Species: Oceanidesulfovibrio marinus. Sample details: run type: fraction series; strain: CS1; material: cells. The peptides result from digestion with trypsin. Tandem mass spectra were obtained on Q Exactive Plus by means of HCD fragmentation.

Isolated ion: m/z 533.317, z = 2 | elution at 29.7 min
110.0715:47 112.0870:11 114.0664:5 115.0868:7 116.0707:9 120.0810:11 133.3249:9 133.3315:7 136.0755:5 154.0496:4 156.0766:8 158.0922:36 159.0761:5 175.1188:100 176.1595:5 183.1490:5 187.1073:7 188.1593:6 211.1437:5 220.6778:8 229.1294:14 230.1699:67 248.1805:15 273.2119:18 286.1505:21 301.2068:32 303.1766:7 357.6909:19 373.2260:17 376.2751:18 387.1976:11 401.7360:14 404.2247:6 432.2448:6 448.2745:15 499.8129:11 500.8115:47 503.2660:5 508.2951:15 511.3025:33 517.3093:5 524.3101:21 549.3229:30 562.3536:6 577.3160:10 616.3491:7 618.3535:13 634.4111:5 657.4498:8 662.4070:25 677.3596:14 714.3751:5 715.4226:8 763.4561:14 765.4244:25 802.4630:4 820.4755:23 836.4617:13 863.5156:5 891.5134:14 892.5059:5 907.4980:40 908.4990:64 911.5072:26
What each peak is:
- y1+ +R, 175.1188
- y3+ +GA, 303.1766
- y4+ +T, 404.2247
- y5+ +L, 517.3093
- y6+ +T, 618.3535
- y7+ +F, 765.4244
- b1+ +[TMT6plex]-A, 301.2068
- b2+ +F, 448.2745
- b3+ +T, 549.3229
- b4+ +L, 662.4070
- b5+ +T, 763.4561
- b6+ +G, 820.4755
- b7+ +A, 891.5134
- y1-NH3+, 158.0922
- y2-NH3+, 229.1294
- y3-NH3+, 286.1505
- y4-NH3+, 387.1976
- b6-H2O+, 802.4630
- a1+, 273.2119
- a4+, 634.4111
- a7+, 863.5156
- parent-H2O++, 524.3101
- internal TG, 159.0761
- imm(R-NH3), 112.0870
- imm(F), 120.0810
- tag ion, 230.1699
Proposed peptide: [TMT6plex]-AFTLTGAR
Match probability: 99%
Mods: a TMT 6/10/11-plex tag on the N-terminus | Formula: C45[13C]4H81N12[15N]O13 | Matched intensity: 50% | Backbone bonds with an ion: 7 of 7 | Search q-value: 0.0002 | Organism: Oceanidesulfovibrio marinus | Order not shown by the fragments: none